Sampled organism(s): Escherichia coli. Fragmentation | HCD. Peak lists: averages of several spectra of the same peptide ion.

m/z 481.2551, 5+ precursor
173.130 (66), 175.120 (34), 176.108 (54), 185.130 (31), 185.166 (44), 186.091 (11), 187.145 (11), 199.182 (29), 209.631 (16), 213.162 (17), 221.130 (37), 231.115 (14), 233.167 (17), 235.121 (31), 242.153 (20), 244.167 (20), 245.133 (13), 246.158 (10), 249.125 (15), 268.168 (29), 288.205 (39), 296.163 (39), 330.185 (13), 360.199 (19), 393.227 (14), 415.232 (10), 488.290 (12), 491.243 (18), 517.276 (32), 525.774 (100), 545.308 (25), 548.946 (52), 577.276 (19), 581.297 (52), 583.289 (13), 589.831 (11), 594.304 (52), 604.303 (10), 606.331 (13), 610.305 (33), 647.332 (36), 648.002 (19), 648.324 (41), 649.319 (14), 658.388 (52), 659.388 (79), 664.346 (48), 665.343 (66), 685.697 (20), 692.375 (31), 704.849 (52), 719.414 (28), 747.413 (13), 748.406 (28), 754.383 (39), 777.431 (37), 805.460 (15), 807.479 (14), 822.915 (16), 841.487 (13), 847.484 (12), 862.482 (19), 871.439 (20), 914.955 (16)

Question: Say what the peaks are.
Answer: [(175.12, "y1"), (221.13, "a2"), (231.12, "b2-18"), (249.13, "b2"), (288.21, "y2"), (330.19, "b3-18"), (525.77, "y8^2+"), (548.95, "y13^3+"), (581.30, "y14^3+"), (583.29, "y9^2+"), (610.31, "y15^3+"), (647.33, "y10^2+"), (648.00, "y16^3+"), (685.70, "y17^3+"), (704.85, "y11^2+"), (754.38, "y12^2+"), (822.92, "y13^2+"), (871.44, "y14^2+"), (914.96, "y15^2+")]

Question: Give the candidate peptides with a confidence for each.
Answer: FTVLISPHVN[Deamidated]KDARDQYEIR [99%]